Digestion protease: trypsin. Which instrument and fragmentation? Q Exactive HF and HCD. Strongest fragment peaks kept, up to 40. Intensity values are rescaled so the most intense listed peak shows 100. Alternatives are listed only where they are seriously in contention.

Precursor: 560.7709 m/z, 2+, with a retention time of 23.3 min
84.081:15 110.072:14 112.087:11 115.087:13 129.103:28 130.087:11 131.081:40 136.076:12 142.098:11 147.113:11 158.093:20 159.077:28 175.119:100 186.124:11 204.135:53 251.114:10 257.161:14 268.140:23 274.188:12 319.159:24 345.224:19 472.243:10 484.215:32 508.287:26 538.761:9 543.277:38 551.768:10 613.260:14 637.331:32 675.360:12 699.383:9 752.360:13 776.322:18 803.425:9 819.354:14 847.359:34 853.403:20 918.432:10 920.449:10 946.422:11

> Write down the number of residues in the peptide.
Residue count: 9.

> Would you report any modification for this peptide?
Yes, cyclisation to pyroglutamate on the N-terminus.

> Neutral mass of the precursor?
1119.527 Da, the result of (m/z minus 1.00728) times 2.

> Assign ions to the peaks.
immonium R-NH3 = 112.087, immonium Y = 136.076, y1-NH3 = 158.093, y1 = 175.119, b2-NH3 = 251.114, y2-NH3 = 257.161, b2 = 268.140, y2 = 274.188, y3 = 345.224, b4 = 484.215, y4 = 508.287, p-H2O^2 = 551.768, b5 = 613.260, y5 = 637.331, y6 = 752.360, b6 = 776.322, b7 = 847.359, y7 = 853.403, a8 = 918.432, b8 = 946.422

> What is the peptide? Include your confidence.
[Gln->pyro-Glu]-QRTDEYAVR [fairly confident]